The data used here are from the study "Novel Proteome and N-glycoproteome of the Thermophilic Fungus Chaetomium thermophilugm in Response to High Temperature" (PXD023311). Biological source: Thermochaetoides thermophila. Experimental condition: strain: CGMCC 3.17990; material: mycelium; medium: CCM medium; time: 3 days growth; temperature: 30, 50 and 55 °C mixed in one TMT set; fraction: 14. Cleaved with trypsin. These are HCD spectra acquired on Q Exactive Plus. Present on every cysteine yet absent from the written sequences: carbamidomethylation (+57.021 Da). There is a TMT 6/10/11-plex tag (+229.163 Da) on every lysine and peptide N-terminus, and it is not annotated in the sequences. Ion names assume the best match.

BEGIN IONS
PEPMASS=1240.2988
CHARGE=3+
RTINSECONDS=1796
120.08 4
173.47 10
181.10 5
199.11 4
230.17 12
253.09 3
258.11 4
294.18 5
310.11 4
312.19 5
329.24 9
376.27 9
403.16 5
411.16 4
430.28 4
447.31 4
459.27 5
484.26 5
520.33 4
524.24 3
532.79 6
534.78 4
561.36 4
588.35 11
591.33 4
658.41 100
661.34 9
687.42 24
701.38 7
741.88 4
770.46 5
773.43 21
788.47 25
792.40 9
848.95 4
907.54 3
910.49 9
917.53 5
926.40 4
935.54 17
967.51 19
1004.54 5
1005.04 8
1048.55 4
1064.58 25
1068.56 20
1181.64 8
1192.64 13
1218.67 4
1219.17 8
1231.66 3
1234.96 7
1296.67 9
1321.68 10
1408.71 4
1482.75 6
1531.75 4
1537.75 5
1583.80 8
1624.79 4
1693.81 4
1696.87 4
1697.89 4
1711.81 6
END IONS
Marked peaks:
mz,ion
120.08,F immonium
181.10,int. PT-H2O
199.11,int. PT
230.17,whole tag
253.09,int. HD
258.11,int. EQ
294.18,int. PTI-H2O
310.11,int. GHD
312.19,int. PTI
329.24,b1
376.27,y1
403.16,int. TWD
411.16,int. TGHD
430.28,b2
447.31,y2
484.26,y7++
534.78,y8++
561.36,y3
588.35,b4
591.33,y9++
658.41,y4
687.42,b5
741.88,y11++
770.46,b6-H2O
773.43,y5
788.47,b6
792.40,y12++
848.95,y13++
907.54,a7
910.49,y6
917.53,b7-H2O
935.54,b7
967.51,y7
1004.54,y16++
1005.04,y16++ isotope
1064.58,b8
1068.56,y8
1181.64,y9
1192.64,b9
1296.67,y10
1321.68,b10
1408.71,b11
1482.75,y11
1537.75,b12
1583.80,y12
1624.79,b13
1693.81,b14-H2O
1696.87,y13
1711.81,b14
Likeliest peptide: VTGTVTFEQESESSPTIITWDITGHDPNAK
Est. probability: 99%
Formula: C158[13C]8H258N38[15N]2O56
Monoisotopic mass: 3717.8779 Da
Precursor error: -0.9 ppm
Bonds covered: 26 of 29
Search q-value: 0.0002
Source protein: Superoxide dismutase [Cu-Zn] (CTHT_0013440, G0S1F8)
Location: 14-43
Taxon: Chaetomium thermophilum
Residues the ladder does not order: G3-T4, P15-I17